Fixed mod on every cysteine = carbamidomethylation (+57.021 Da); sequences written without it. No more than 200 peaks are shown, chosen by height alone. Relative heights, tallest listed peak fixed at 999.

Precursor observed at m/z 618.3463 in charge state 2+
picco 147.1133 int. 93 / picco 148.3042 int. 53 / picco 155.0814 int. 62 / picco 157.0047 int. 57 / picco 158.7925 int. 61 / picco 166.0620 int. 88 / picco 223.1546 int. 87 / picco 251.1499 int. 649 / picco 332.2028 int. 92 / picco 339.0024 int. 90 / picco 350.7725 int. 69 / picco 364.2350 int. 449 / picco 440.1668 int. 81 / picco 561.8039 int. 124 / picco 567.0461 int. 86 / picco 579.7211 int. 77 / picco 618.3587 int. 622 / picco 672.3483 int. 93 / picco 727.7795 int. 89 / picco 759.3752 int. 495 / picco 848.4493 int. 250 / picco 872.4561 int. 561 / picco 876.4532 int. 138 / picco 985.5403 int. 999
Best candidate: LHLLSSGAGPGAR
Estimated confidence: good
Monoisotopic mass: 1234.6782 Da | Precursor error: -0.1 ppm | Bonds covered: 5 of 12 | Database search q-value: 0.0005 | Precursor neutral mass: 1234.678 Da
Fragment assignments: 985.5403 [y11] | 251.1499 [b2] | 872.4561 [y10] | 759.3752 [y9] | 364.2350 [b3] | 561.8039 [y12(2+)] | 672.3483 [y8] | 223.1546 [a2] | 155.0814 [internal GP]

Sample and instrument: Species in the dataset: Spodoptera frugiperda and Trichoplusia ni. Recorded for this sample: strain: High Five; material: cells; extract: tryptic peptides, high pH reversed-phase prefractionated; method: MaxQuant Andromeda peak list, HCD FTMS. Digestion enzyme: trypsin. Fragment peaks have been charge-reduced to 1+ wherever their charge could be determined.